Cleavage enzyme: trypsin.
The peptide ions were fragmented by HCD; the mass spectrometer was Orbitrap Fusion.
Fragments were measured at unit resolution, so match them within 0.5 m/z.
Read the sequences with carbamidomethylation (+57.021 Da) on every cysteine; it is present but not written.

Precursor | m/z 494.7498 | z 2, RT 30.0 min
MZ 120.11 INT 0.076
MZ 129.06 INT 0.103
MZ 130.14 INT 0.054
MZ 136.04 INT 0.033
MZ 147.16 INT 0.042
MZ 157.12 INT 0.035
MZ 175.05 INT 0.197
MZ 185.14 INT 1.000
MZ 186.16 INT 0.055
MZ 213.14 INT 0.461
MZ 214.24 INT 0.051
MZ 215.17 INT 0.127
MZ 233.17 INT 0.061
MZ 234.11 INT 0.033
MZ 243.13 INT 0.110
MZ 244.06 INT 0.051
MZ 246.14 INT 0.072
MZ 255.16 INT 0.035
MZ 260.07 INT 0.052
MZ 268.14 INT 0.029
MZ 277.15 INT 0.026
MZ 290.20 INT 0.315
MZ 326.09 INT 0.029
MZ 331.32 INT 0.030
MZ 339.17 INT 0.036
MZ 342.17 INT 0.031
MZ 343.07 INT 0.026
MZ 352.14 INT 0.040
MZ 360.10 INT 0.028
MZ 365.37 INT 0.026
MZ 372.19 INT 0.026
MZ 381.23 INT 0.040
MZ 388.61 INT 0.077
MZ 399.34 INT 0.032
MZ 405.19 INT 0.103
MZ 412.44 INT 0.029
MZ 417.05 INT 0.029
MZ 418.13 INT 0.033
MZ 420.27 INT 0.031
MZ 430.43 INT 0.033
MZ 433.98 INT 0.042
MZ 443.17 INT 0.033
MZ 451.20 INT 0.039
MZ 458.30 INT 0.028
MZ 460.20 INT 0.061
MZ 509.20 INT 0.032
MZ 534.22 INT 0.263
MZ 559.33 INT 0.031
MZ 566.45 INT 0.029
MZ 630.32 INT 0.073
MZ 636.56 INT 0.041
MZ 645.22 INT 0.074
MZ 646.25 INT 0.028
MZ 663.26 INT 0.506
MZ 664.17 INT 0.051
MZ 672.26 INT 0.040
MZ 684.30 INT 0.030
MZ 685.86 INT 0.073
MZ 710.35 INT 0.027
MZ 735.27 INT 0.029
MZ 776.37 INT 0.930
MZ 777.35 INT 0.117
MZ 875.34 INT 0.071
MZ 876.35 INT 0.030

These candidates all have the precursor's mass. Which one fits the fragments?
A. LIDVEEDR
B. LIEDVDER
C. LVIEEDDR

Candidate C.

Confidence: secure, 99%
Assignments: y1-H2O at 157.12, y1 at 175.05, a2 at 185.14, b2 at 213.14, y2 at 290.20, y3 at 405.19, y4 at 534.22, y5-H2O at 645.22, y5 at 663.26, y5 M+1 at 664.17, y6 at 776.37, y6 M+1 at 777.35, y7 at 875.34, y7 M+1 at 876.35